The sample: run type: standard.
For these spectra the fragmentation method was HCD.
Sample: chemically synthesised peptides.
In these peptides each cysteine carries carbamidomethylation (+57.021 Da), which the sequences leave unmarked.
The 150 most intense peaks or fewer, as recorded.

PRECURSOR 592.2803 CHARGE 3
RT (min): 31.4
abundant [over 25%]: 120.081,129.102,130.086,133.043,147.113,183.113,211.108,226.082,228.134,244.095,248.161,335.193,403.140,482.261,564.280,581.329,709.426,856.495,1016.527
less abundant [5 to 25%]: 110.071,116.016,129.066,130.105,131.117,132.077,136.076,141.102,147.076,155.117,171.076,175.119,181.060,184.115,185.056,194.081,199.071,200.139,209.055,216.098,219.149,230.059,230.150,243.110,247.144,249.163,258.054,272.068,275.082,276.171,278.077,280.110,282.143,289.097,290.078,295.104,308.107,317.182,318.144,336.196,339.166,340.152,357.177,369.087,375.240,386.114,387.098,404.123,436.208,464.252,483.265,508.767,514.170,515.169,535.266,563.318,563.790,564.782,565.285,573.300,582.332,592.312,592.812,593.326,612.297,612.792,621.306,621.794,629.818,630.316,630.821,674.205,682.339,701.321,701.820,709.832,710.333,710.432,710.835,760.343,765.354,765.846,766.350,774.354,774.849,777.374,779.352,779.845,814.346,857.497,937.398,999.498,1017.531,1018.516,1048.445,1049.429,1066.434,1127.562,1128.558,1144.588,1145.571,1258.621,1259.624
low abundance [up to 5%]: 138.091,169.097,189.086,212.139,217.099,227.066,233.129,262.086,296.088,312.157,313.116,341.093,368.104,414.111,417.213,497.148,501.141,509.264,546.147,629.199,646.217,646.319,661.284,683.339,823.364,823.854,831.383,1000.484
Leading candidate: LNECNQCFKVFSTK - very strong, 99%
Formula: C76H119N21O24S2 | Monoisotopic mass: 1773.8178 Da | Cleavages seen: 13 of 13 | Neutral mass: 1773.819 Da | Residues the ladder does not order: none
Interpreted peaks: 120.081 = Imm-F | 129.102 = y1-H2O | 130.086 = y1-NH3 | 130.105 = y1-H2O iso1 | 133.043 = Imm-C(cam) | 147.113 = y1 | 171.076 = internal-ST-H2O | 189.086 = internal-ST | 200.139 = a2 | 211.108 = b2-NH3 | 216.098 = internal-NE-CO | 217.099 = internal-NE-CO iso1 | 219.149 = internal-VF-CO | 226.082 = internal-NE-H2O | 228.134 = b2 | 230.150 = y2-H2O | 243.110 = internal-NQ | 244.095 = internal-NE | 247.144 = internal-VF | 248.161 = y2 | 249.163 = y2 iso1 | 262.086 = internal-EC-CO | 272.068 = internal-EC-H2O | 275.082 = internal-CN | 276.171 = internal-FK | 280.110 = internal-CF-CO | 289.097 = internal-QC | 290.078 = internal-EC | 308.107 = internal-CF | 317.182 = y3-H2O | 335.193 = y3 | 336.196 = y3 iso1 | 339.166 = b3-H2O | 340.152 = b3-NH3 | 357.177 = b3 | 375.240 = internal-FKV | 386.114 = internal-NEC-H2O | 403.140 = internal-CNQ | 404.123 = internal-NEC | 464.252 = y4-H2O | 482.261 = y4 | 483.265 = y4 iso1 | 508.767 = y8++ | 509.264 = y8++ iso1 | 563.318 = y5-H2O | 563.790 = y9-H2O++ | 564.280 = y9-NH3++ | 564.782 = y9-NH3++ iso1 | 565.285 = y9-NH3++ iso2 | 581.329 = y5 | 582.332 = y5 iso1 | 621.306 = y10-NH3++ | 629.818 = y10++ | 630.316 = y10++ iso1 | 630.821 = y10++ iso2 | 701.321 = y11-NH3++ | 701.820 = y11-NH3++ iso1 | 709.426 = y6 | 709.832 = y11++ | 710.333 = y11++ iso1 | 710.432 = y6 iso1 | 710.835 = y11++ iso2 | 765.354 = y12-H2O++ | 765.846 = y12-NH3++ | 766.350 = y12-NH3++ iso1 | 774.354 = y12++ | 774.849 = y12++ iso1 | 831.383 = y13++ | 856.495 = y7 | 857.497 = y7 iso1 | 999.498 = y8-NH3 | 1016.527 = y8 | 1017.531 = y8 iso1 | 1127.562 = y9-NH3 | 1128.558 = y9-NH3 iso1 | 1144.588 = y9 | 1258.621 = y10 | 1259.624 = y10 iso1